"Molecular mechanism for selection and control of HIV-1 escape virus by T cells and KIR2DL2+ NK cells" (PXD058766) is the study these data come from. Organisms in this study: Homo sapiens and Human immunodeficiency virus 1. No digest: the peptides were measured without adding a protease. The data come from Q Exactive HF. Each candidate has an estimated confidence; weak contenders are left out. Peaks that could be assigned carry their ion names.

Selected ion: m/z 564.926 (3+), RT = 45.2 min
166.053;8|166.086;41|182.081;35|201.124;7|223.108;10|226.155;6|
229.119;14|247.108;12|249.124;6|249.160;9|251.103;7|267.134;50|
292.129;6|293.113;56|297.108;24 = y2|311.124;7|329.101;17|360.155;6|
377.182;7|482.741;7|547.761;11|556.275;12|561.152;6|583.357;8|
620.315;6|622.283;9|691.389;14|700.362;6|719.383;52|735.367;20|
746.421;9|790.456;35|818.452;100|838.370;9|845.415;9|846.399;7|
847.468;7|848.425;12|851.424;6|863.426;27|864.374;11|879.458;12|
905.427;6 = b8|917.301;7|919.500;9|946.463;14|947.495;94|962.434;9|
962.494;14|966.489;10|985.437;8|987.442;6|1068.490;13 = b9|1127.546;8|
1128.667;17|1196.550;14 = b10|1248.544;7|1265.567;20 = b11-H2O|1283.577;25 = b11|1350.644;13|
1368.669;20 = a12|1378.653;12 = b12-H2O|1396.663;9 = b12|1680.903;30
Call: SGAFHNKYYQSIYD, 0.90
Mods: none
Backbone bonds with an ion: 5 of 13
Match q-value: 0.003
Source protein: Nicastrin (NCSTN, Q92542)
Taxon: Homo sapiens
Observed mass: 1691.756 Da
Order not fixed by the main ion series: S1-Y8, Y13-D14
Another precursor seems to contribute: YSKDQLQTF (2+, m/z 565.28): 166.086 y1; 251.103 b2; 267.134 y2; 622.283 b5; 735.367 b6; 863.426 b7; 879.458 y7; 966.489 y8